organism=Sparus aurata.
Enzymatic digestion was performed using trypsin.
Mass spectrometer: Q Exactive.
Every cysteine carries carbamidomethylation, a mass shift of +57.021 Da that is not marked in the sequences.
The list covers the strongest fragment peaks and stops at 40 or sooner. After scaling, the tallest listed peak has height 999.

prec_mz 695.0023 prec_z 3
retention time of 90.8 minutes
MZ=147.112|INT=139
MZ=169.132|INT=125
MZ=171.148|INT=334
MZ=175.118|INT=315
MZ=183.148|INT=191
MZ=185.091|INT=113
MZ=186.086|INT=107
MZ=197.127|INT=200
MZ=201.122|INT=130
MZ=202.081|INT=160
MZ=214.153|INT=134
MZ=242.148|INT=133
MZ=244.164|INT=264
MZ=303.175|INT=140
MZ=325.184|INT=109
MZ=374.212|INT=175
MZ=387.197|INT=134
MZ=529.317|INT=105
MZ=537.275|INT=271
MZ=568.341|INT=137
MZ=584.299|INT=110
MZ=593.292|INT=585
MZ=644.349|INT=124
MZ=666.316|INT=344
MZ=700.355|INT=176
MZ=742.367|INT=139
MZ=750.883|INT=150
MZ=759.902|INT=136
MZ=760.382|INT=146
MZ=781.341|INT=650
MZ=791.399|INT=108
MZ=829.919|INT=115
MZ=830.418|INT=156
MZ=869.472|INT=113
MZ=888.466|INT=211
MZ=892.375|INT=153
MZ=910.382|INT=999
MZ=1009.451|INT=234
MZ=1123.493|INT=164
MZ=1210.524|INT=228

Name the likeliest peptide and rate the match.
QLSSSVTGLSNVEDEYAQR (confident, 99%)

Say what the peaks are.
175.118 is y1; 201.122 is int. LS; 202.081 is int. SN; 214.153 is a2; 242.148 is b2; 303.175 is y2; 374.212 is y3; 537.275 is y4; 584.299 is b6-H2O; 666.316 is y5; 742.367 is b8-H2O; 760.382 is b8; 781.341 is y6; 892.375 is y7-H2O; 910.382 is y7; 1009.451 is y8; 1123.493 is y9; 1210.524 is y10